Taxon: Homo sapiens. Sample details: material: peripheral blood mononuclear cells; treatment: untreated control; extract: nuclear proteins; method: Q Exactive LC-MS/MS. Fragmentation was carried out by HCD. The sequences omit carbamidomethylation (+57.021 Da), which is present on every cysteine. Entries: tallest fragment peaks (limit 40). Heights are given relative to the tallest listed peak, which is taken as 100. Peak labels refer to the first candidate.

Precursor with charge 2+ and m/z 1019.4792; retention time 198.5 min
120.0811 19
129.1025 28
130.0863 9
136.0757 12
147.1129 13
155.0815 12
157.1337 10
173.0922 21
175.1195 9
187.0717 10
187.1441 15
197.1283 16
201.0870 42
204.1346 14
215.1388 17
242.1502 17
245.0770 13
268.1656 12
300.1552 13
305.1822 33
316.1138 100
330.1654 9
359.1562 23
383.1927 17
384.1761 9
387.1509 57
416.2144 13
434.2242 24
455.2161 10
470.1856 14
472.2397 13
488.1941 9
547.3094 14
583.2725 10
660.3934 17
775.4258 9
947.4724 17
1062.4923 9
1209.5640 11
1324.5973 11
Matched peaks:
147.1129,y1 +K
204.1346,y2 +G
305.1822,y3 +T
434.2242,y4 +E
547.3094,y5 +L
660.3934,y6 +L
775.4258,y7 +D
947.4724,y9 +GD
1062.4923,y10 +D
1209.5640,y11 +F
1324.5973,y12 +D
201.0870,b2 +AE
316.1138,b3 +D
387.1509,b4 +A
129.1025,y1-H2O
130.0863,y1-NH3
416.2144,y4-H2O
583.2725,b6-H2O
173.0922,a2
359.1562,a4
187.0717,int DA
187.1441,int IT-CO
197.1283,int IT-H2O
215.1388,int IT
245.0770,int ED
300.1552,int DAI
330.1654,int TLD
120.0811,imm F
Suggested sequence: AEDAITLDFDGDDLLETGK 0.98
Elemental formula: C87H136N20O36
Precursor error: +0.6 ppm
Intensity explained: 80%
Precursor neutral mass: 2036.944 Da
Order taken from the database: A1-E2, I5-L7, G11-D12